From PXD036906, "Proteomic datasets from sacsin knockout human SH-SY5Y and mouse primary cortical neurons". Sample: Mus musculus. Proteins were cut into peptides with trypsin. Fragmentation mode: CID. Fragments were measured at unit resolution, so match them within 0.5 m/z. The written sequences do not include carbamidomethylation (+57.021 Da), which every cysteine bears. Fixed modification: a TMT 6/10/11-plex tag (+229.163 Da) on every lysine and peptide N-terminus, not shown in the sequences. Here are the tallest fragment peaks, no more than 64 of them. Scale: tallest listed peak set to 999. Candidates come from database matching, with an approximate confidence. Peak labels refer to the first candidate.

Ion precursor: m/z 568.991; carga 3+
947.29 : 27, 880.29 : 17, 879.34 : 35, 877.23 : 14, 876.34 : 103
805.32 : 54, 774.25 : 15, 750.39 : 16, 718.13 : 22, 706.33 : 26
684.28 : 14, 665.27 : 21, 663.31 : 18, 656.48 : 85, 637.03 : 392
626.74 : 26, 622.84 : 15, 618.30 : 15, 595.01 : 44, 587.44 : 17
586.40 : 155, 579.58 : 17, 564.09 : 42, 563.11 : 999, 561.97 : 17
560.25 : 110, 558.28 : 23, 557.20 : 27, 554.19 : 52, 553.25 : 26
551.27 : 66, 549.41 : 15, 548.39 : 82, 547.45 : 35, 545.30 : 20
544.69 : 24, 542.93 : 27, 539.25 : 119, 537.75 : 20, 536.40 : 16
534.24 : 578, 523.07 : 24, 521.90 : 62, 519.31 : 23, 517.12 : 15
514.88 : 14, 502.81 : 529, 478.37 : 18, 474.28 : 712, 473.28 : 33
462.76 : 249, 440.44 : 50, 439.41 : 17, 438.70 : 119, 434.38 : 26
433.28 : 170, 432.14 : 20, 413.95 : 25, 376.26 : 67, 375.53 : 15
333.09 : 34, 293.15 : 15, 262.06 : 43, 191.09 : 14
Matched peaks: 376.26: y1, 413.95: y5^2, 433.28: y2, 434.38: y2 13C, 521.90: b7^2, 534.24: y3, 554.19: b3, 563.11: parent-18^3, 586.40: b8^2, 637.03: b9^2, 656.48: b10-18^2, 665.27: b10^2, 879.34: b6, 880.29: b6 13C
Top candidate: LPNPVEYETGK
Match confidence: almost certain
Runners-up: none close
PTMs: only the fixed ones | Elemental formula: C72[13C]8H127N15[15N]2O23 | Calculated mass: 1703.9500 Da | Bonds covered: 6 of 10 | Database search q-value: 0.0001 | From protein: BMP/retinoic acid-inducible neural-specific protein 2 (Brinp2, Q6DFY8) | Protein positions: 770-780 | Taxon: Mus musculus | Residues the ladder does not order: L1-N3, P4-E6